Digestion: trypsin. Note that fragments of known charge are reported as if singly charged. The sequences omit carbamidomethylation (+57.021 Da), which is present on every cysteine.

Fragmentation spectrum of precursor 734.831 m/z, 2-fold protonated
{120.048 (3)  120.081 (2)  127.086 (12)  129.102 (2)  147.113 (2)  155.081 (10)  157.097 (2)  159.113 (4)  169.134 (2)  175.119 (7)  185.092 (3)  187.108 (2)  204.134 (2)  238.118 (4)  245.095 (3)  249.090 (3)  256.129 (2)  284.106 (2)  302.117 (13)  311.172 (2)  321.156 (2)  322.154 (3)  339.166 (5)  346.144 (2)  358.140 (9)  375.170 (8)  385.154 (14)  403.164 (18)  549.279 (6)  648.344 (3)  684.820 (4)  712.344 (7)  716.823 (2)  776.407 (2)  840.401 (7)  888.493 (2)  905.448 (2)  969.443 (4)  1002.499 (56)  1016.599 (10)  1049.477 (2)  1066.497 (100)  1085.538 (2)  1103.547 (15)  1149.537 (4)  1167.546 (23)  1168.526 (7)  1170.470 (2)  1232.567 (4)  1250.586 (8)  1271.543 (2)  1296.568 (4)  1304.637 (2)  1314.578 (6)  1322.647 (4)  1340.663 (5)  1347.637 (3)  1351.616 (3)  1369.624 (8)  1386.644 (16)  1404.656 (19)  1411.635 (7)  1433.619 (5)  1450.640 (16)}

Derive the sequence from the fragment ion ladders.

The 2+ precursor ion, m/z 734.831, has neutral mass 1467.647 Da.

y ions read from the C-terminal end; the starting point is water plus a proton (19.018):
y1 175.119: +156.101 = R
y2 322.154: +147.035 = M(+15.99)
y4 549.279: +227.125 = tentatively A + R, or L/I + N, or Q + V, order unknown
y5 712.344: +163.065 = Y
y6 840.401: +128.057 = Q
y7 969.443: +129.042 = E
y8 1066.497: +97.054 = P
y9 1167.546: +101.049 = T
y10 1314.578: +147.032 = M(+15.99)
y11 1411.635: +97.057 = P
Last y ion to whole peptide (MH+): 57.02 = G

Start at 1.007 (a proton) and follow the b series from the N-terminus:
b2 155.081: +154.074 = tentatively G + P, order unknown
b3 302.117: +147.036 = M(+15.99)
b4 403.164: +101.047 = T

So far the sequence reads GPM[+15.9949]TPEQY{227.125}M[+15.9949]R, with masses in place of the unread parts.

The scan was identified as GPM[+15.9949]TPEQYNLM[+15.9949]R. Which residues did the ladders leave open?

The gap of 227.125 is NL, calculated 227.127.
The peptide's calculated mass is 1467.649 Da.

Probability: 99%
Ions assigned: 1066.497 -> y8; 1002.499 -> y8-CH4SO; 1167.546 -> y9; 403.164 -> b4; 1103.547 -> y9-CH4SO; 385.154 -> b4-H2O; 302.117 -> b3; 127.086 -> a2; 155.081 -> b2; 1250.586 -> y10-CH4SO; 375.170 -> a4; 175.119 -> y1; 712.344 -> y5; 1411.635 -> y11; 840.401 -> y6; 549.279 -> y4; 1314.578 -> y10; 339.166 -> b4-CH4SO; 1149.537 -> y9-H2O; 238.118 -> b3-CH4SO; 1296.568 -> y10-H2O; 969.443 -> y7; 322.154 -> y2; 1347.637 -> y11-CH4SO; 249.090 -> int(M[+15.9949]T); 245.095 -> int(PM[+15.9949]); 648.344 -> y5-CH4SO; 776.407 -> y6-CH4SO; 905.448 -> y7-CH4SO; 346.144 -> int(PM[+15.9949]T); 284.106 -> b3-H2O; 1049.477 -> y8-NH3